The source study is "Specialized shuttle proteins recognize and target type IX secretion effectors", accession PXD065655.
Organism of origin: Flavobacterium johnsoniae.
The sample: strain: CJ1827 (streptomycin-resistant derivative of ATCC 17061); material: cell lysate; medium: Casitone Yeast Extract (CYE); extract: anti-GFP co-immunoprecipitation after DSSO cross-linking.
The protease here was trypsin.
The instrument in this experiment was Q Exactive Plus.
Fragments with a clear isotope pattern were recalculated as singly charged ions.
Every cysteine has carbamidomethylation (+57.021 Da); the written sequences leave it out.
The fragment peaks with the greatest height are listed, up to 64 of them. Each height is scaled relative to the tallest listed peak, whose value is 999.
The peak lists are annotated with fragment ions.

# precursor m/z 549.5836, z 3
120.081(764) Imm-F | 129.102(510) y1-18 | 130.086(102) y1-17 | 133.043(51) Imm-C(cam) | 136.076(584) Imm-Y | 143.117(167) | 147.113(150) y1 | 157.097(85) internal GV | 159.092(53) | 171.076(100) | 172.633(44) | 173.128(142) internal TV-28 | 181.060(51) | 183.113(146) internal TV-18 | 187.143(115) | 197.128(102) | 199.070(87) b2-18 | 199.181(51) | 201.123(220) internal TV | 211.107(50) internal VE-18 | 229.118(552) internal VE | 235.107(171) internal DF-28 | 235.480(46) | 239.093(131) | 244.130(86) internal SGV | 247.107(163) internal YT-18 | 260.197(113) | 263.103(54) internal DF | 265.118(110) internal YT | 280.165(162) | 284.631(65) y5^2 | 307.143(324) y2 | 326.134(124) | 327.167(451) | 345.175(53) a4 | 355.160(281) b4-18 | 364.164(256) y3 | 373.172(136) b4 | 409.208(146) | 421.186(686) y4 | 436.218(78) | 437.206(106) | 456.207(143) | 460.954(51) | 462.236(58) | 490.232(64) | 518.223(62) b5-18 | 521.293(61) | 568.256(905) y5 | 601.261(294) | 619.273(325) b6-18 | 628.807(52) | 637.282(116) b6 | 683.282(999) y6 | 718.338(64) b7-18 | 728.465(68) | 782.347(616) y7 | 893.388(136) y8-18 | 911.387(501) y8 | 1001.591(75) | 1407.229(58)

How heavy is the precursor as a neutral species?
Mass (neutral) 1645.729 Da, computed as (m/z − 1.00728) × 3.

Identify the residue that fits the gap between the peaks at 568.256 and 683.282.
Spacing 115.026 -> aspartate (D), residue mass 115.027.

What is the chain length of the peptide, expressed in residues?
Its length is 15 residues.

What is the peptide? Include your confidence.
ESGVYTVEVDFGGCK
Assignment confidence: firm, 99%